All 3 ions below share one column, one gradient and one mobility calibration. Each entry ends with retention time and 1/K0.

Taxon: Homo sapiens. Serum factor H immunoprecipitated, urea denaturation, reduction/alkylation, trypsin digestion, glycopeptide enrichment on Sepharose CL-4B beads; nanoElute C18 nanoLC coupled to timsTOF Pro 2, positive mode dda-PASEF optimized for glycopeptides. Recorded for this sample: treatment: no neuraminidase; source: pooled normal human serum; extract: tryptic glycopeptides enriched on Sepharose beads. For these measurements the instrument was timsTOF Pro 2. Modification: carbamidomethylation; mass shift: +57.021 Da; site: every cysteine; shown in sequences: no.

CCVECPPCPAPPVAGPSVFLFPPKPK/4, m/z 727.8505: 17.5 min, 1/K0 1.004
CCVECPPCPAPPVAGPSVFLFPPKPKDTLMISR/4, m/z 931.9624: 18.1 min, 1/K0 1.074
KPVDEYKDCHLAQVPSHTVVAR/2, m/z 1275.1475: 9.6 min, 1/K0 1.155